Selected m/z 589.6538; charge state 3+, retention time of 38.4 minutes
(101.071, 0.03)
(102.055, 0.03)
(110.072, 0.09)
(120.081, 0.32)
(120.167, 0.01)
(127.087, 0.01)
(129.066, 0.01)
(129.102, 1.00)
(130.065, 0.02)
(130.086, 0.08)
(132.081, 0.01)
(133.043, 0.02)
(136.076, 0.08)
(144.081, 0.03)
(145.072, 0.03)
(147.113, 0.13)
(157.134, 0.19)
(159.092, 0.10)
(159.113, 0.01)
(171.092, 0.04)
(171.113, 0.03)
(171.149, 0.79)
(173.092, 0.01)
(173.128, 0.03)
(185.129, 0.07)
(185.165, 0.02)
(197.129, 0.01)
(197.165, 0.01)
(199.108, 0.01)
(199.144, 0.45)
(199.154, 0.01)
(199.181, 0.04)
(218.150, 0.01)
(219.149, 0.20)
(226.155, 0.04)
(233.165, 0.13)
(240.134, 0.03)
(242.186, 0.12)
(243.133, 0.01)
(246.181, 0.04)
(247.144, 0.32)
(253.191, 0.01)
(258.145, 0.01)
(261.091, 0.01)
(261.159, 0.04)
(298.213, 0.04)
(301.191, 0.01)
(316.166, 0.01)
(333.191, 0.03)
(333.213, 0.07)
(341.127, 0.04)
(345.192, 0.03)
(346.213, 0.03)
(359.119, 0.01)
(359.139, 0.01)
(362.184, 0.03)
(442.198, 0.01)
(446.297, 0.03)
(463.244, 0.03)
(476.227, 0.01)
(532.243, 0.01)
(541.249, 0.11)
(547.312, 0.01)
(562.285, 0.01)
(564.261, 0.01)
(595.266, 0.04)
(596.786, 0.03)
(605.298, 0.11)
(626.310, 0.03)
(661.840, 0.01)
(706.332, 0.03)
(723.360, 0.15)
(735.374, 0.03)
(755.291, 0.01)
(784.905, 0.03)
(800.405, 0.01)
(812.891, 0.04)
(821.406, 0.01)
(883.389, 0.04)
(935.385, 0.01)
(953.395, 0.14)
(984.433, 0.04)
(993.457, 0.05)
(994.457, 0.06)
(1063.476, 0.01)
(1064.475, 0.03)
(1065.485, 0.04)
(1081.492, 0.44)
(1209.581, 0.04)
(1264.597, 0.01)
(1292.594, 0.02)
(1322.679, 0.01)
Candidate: VVVFIKPTC(cam)PYC(cam)RK
Assignment confidence: high, 99%
PTMs: carbamidomethylation on C9 and carbamidomethylation on C12
Molecular formula: C81H131N21O19S2
Error: +1.4 ppm
Matched intensity: 75%
Bonds covered: 11 of 13
From protein: Glutaredoxin-1 (Glrx, Q9QUH0)
Position in protein: 15-28
Species: Mus musculus
Measured neutral mass: 1765.940 Da
Peak assignments: 147.113 = y(1) | 463.244 = y(3) | 626.310 = y(4) | 723.360 = y(5) | 362.184 = y(5)++ | 883.389 = y(6) | 442.198 = y(6)++ | 984.433 = y(7) | 1081.492 = y(8) | 541.249 = y(8)++ | 1209.581 = y(9) | 605.298 = y(9)++ | 1322.679 = y(10) | 661.840 = y(10)++ | 735.374 = y(11)++ | 784.905 = y(12)++ | 199.144 = b(2) | 298.213 = b(3) | 129.102 = y(1)-H2O | 130.086 = y(1)-NH3 | 706.332 = y(5)-NH3 | 1063.476 = y(8)-H2O | 532.243 = y(8)-H2O++ | 596.786 = y(9)-NH3++ | 171.149 = a(2) | 171.113 = int PT-CO | 199.108 = int PT | 219.149 = int VF-CO | 226.155 = int KP | 233.165 = int FI-CO | 242.186 = int IK | 247.144 = int VF | 261.159 = int FI | 341.127 = int PTC(cam)-H2O | 346.213 = int VVF | 359.139 = int PTC(cam) | 120.081 = F immonium | 133.043 = C(cam) immonium | 136.076 = Y immonium
Likely also present: LAGDDMEISVK, charge 2, m/z 589.29; its peaks: 185.129 = b(2) | 246.181 = y(2) | 333.213 = y(3) | 446.297 = y(4) | 821.406 = y(7) | 993.457 = y(9)

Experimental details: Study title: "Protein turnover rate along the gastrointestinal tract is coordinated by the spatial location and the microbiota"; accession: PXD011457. Sample origin: Mus musculus. Sample conditions: fraction: SAX fraction pH 3. Proteins were subjected to digestion with trypsin. Fragmentation by HCD.